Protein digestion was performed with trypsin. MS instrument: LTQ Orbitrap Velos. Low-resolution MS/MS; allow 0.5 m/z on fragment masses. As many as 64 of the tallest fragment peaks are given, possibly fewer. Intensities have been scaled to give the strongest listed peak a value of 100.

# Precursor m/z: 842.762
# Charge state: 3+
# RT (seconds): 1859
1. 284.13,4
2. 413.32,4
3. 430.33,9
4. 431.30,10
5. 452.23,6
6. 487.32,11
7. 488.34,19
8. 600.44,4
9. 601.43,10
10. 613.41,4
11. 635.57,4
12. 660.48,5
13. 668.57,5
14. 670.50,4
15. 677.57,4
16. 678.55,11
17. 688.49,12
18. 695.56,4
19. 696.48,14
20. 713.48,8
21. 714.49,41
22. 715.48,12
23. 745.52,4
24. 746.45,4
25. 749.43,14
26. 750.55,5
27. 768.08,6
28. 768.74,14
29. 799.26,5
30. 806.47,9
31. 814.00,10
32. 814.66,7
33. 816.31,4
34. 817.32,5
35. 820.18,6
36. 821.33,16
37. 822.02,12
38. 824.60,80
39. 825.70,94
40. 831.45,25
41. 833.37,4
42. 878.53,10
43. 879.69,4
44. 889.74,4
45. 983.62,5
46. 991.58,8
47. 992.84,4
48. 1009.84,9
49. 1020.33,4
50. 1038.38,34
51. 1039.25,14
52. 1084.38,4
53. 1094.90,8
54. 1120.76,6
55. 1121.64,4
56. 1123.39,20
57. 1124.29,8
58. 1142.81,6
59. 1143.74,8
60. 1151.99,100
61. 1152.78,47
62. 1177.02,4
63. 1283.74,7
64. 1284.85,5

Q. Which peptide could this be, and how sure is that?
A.
1. SHGGLGGSYKVTVYELENFQGKR (prob. 99%)

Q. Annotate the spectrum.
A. 452.23 -> b5 | 488.34 -> y4 | 749.43 -> y6 | 750.55 -> y6 isotope | 768.74 -> b15 2+ | 814.00 -> y22 3+ | 816.31 -> b9 | 824.60 -> b16 2+ | 878.53 -> y7 | 879.69 -> y7 isotope | 889.74 -> b17 2+ | 991.58 -> y8 | 1009.84 -> y17 2+ | 1038.38 -> y18 2+ | 1094.90 -> y19 2+ | 1120.76 -> y9 | 1121.64 -> y9 isotope | 1123.39 -> y20 2+ | 1151.99 -> y21 2+ | 1283.74 -> y10 | 1284.85 -> y10 isotope

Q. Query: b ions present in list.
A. b5, b9, b15, b16 and b17.